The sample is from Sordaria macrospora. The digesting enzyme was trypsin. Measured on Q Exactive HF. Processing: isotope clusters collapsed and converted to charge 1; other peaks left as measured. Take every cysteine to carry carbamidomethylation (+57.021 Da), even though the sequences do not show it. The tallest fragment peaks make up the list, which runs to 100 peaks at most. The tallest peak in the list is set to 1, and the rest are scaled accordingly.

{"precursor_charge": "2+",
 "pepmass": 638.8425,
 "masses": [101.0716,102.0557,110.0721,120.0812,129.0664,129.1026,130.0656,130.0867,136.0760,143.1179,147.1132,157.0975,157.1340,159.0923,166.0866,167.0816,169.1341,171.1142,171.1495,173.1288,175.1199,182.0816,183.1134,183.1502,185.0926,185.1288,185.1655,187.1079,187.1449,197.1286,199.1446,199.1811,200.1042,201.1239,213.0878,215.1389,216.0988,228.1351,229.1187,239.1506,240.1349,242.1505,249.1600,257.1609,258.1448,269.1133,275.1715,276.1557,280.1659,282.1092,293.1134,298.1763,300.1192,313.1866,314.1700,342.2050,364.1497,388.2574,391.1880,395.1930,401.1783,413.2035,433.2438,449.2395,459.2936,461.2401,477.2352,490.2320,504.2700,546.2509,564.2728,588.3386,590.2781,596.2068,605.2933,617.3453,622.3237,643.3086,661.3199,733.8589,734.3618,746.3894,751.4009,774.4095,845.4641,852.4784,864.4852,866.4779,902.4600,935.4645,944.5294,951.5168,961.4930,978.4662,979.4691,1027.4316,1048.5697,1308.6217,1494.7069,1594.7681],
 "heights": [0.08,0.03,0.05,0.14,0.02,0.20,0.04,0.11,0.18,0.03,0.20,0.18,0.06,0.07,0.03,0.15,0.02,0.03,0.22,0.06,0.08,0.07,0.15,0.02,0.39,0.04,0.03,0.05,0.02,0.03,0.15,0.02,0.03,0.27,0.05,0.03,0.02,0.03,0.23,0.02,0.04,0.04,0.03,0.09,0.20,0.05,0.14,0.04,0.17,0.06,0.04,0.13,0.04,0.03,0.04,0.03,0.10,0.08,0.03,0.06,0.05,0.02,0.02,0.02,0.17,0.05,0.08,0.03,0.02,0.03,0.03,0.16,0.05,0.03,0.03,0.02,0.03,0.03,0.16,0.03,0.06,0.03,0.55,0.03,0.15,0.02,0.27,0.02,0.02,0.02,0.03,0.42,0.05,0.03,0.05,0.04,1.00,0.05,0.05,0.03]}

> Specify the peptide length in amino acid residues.
It has 11 residues.

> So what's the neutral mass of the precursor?
The calculation (m/z − 1.00728) × 2 returns 1275.670 Da.

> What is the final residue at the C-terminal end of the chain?
The residue is lysine (K).

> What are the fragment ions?
147.1132 -> y1, 275.1715 -> y2, 388.2574 -> y3, 459.2936 -> y4, 588.3386 -> y5, 751.4009 -> y6, 864.4852 -> y7, 951.5168 -> y8, 1048.5697 -> y9, 229.1187 -> b2, 413.2035 -> b4, 129.1026 -> y1-H2O, 130.0867 -> y1-NH3, 257.1609 -> y2-H2O, 258.1448 -> y2-NH3, 395.1930 -> b4-H2O, 201.1239 -> a2, 298.1763 -> a3, 157.0975 -> int. PS-CO, 157.1340 -> int. AI-CO, 167.0816 -> int. PS-H2O, 185.0926 -> int. PS, 185.1288 -> int. AI, 213.0878 -> int. DP, 242.1505 -> int. IQ, 282.1092 -> int. DPS-H2O, 293.1134 -> int. YE, 300.1192 -> int. DPS, 313.1866 -> int. AIQ, 314.1700 -> int. EAI, 364.1497 -> int. YEA, 461.2401 -> int. PSIY, 477.2352 -> int. IYEA, 661.3199 -> int. PSIYEA, 101.0716 -> immonium Q, 102.0557 -> immonium E, 136.0760 -> immonium Y

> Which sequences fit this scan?
LDPSIYEAIQK, 0.99

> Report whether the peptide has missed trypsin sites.
Missed sites: 0.

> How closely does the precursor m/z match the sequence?
Theoretical m/z 638.8428; mass error -0.5 ppm.

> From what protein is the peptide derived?
RuvB-like helicase (SMACR_12785, A0A8S8ZS99), residues 173 to 183.